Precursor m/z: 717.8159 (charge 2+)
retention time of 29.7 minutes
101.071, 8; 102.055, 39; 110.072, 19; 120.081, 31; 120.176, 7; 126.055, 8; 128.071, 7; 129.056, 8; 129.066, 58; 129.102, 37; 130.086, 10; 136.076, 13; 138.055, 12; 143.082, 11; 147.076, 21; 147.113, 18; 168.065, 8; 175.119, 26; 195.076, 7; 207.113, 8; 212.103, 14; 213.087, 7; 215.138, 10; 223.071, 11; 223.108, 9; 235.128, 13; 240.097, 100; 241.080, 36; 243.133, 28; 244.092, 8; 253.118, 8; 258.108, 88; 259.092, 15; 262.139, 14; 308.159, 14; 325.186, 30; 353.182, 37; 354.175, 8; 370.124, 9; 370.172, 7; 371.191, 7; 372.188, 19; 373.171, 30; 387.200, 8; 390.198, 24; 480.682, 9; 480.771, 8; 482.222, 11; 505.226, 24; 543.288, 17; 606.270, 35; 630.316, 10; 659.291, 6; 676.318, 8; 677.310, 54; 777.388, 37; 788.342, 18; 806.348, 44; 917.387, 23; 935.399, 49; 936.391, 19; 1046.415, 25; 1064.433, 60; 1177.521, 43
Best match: EQIEEEATDQDK [99%]
PTMs: none
Precursor mass error: +1.0 ppm
Intensity explained: 63%
Peak identities:
* 240.097 = b2-H2O
* 258.108 = b2
* 1064.433 = y9
* 677.310 = y6
* 935.399 = y8
* 806.348 = y7
* 1177.521 = y10
* 102.055 = a1
* 129.102 = y1-H2O
* 353.182 = b3-H2O
* 241.080 = b2-NH3
* 606.270 = y5
* 373.171 = y3-NH3
* 243.133 = int. IE
* 505.226 = y4
* 390.198 = y3
* 917.387 = y8-H2O
* 372.188 = y3-H2O
* 147.113 = y1
* 788.342 = y7-H2O
* 259.092 = int. EE
* 262.139 = y2
* 482.222 = b4-H2O
* 215.138 = int. IE-CO
* 130.086 = y1-NH3
* 101.071 = Imm-Q
* 244.092 = int. DQ
* 371.191 = b3

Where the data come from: organism=Drosophila melanogaster. The peptides result from digestion with trypsin. MS2 spectra: HCD, acquired on Q Exactive.